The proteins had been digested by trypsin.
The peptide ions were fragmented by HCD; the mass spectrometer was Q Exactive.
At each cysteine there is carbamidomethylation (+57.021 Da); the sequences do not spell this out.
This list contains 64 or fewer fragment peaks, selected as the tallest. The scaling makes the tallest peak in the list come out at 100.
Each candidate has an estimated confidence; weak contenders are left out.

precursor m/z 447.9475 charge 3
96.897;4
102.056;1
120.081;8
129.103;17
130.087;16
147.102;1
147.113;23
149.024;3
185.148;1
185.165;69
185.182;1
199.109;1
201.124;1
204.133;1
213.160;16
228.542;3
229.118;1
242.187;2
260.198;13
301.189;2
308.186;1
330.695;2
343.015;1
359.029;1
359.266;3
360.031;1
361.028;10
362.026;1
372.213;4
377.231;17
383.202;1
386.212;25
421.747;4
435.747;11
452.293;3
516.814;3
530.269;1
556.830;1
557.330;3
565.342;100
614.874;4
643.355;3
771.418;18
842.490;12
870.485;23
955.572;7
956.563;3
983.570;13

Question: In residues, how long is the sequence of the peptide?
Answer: A total of 11 residues.

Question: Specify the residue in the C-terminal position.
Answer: Lysine, written K.

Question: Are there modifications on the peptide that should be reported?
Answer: No.

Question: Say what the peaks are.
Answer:
y1 +K 147.113
y2 +L 260.198
y3 +V 359.266
y7(2+) 452.293
y8(2+) +E 516.814
y9(2+) +P 565.342
y9(3+) 377.231
y10(2+) +V 614.874
b2 +IV 213.160
b8 983.570
y1-18 129.103
y1-17 130.087
y2-18 242.187
y9-17(2+) 556.830
a2 185.165
a8 955.572
internal-PER 383.202
internal-PERFL 643.355
internal-PERFLQ 771.418
imm. E 102.056
imm. F 120.081

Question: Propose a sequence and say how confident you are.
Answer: IVPERFLQVLK
P(correct): 0.90
Could also be: IVPERFQLVLK (0.10)
Two adjacent residues could be the other way round.